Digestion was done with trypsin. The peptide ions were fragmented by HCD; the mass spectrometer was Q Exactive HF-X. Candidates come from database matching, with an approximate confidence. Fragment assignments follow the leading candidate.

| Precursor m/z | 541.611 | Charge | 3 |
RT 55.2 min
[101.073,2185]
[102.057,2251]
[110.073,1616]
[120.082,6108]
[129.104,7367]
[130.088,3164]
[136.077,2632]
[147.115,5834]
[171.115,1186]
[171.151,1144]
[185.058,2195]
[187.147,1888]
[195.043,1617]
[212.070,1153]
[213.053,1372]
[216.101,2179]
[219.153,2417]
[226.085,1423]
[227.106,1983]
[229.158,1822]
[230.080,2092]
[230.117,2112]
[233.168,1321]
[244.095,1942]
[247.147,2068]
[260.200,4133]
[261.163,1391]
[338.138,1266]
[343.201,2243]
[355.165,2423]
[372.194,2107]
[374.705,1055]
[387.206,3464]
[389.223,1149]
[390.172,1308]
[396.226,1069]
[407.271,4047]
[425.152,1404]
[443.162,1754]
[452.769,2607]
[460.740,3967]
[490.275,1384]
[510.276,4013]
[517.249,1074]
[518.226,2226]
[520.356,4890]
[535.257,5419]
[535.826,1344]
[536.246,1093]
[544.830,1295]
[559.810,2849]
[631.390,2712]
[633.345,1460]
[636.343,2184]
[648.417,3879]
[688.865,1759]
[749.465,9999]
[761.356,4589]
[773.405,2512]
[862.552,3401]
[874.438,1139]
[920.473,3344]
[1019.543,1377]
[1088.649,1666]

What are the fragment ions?
101.073 → Q immonium
110.073 → H immonium
120.082 → F immonium
129.104 → y1-H2O
130.088 → y1-NH3
147.115 → y1
212.070 → b2-H2O
213.053 → b2-NH3
230.080 → b2
260.200 → y2
261.163 → y4^2
387.206 → y6^2
460.740 → y7^2
510.276 → y8^2
559.810 → y9^2
633.345 → y10^2
636.343 → y5
688.865 → y11-NH3^2
773.405 → y6
920.473 → y7
1019.543 → y8

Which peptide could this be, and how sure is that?
DNQFVVFHDFNLK (prob. 99%)